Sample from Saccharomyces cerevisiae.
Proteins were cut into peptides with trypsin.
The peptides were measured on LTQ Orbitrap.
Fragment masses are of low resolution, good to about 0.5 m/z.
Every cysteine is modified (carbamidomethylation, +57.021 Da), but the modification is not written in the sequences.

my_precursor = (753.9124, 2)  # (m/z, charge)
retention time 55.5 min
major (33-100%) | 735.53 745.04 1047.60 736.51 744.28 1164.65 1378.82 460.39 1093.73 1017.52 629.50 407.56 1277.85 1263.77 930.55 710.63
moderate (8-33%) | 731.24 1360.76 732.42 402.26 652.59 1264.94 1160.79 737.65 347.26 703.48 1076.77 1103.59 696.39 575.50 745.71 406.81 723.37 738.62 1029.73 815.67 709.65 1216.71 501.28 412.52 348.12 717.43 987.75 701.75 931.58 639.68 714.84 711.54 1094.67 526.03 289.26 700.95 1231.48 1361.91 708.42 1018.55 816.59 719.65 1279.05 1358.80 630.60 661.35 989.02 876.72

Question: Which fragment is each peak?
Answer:
347.26 → y3
460.39 → y4
575.50 → y5
639.68 → y11^2
703.48 → y6
745.04 → precursor-18^2
930.55 → y8
931.58 → y8 13C
1017.52 → y9
1018.55 → y9 13C
1047.60 → b9
1160.79 → b10
1164.65 → y10
1277.85 → y11
1360.76 → b12
1361.91 → b12 13C
1378.82 → y12

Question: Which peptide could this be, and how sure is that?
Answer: KTIFSNIQDIAEK, 0.99

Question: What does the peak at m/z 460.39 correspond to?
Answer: m/z: 460.39 | Ion: y4 | Description: the last 4 residues (IAEK), charge 1+

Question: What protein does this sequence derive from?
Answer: Eukaryotic translation initiation factor 2 subunit beta (SUI3, P09064), residues 171 to 183.